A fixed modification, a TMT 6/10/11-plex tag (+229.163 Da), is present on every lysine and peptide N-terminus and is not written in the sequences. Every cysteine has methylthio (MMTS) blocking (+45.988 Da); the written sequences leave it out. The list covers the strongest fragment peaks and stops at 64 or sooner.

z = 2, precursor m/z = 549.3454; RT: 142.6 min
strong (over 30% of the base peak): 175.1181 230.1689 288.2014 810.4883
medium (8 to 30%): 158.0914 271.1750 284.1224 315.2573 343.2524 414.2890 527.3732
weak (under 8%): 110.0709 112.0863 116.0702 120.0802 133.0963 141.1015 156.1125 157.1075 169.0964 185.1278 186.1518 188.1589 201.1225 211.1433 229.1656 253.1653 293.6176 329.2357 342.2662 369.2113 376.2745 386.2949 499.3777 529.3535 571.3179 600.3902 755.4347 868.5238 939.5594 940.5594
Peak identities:
- y(2), 288.2014
- b(6), 810.4883
- y(1), 175.1181
- whole tag, 230.1689
- b(2), 414.2890
- b(3), 527.3732
- b(1), 343.2524
- int PAD, 284.1224
- a(1), 315.2573
- y(1)-NH3, 158.0914
- y(2)-NH3, 271.1750
- y(7), 755.4347
- a(2), 386.2949
- a(3), 499.3777
- int PA, 169.0964
- y(5), 571.3179
- int PA-CO, 141.1015
- int AL, 185.1278
- y(1)-H2O, 157.1075
- int LP, 211.1433
- Imm-R-NH3, 112.0863
Possible sequences:
- LALPADIR (confident)
Mods: only the fixed ones; Monoisotopic mass: 1096.6807 Da; Share of listed intensity explained: 87%; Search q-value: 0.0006; Measured neutral mass: 1096.676 Da

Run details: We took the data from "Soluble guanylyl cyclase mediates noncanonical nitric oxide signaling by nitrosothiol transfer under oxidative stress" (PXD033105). Species in the dataset: Mus musculus and Rattus norvegicus. Digestion was done with trypsin. The mass spectrometer used for acquisition was Q Exactive HF.